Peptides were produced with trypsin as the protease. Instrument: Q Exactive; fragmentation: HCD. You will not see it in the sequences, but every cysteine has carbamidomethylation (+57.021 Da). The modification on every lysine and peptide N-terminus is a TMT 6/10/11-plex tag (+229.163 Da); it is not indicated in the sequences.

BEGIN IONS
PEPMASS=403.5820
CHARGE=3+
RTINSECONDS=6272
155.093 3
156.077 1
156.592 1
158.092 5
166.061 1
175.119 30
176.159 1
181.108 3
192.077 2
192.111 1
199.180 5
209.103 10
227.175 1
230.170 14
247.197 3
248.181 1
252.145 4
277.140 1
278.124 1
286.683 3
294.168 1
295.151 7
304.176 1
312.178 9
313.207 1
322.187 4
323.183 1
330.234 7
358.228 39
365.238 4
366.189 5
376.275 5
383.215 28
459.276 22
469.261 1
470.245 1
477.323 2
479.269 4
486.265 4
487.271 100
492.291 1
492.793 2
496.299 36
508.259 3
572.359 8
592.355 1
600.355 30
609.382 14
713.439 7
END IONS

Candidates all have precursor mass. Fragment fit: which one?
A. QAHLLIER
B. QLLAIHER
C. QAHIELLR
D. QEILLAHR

D

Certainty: 0.99
Marked peaks: 175.119 = y1 +R | 312.178 = y2 +H | 156.592 = y2^2 | 383.215 = y3 +A | 192.111 = y3^2 | 496.299 = y4 +L | 609.382 = y5 +L | 358.228 = b1 +Q | 487.271 = b2 +E | 600.355 = b3 +I | 713.439 = b4 +L | 158.092 = y1-NH3 | 294.168 = y2-H2O | 295.151 = y2-NH3 | 366.189 = y3-NH3 | 479.269 = y4-NH3 | 592.355 = y5-NH3 | 469.261 = b2-H2O | 470.245 = b2-NH3 | 330.234 = a1 | 459.276 = a2 | 572.359 = a3 | 181.108 = internal AH-CO | 199.180 = internal IL-CO | 209.103 = internal AH | 227.175 = internal IL | 322.187 = internal LAH | 230.170 = cleaved tag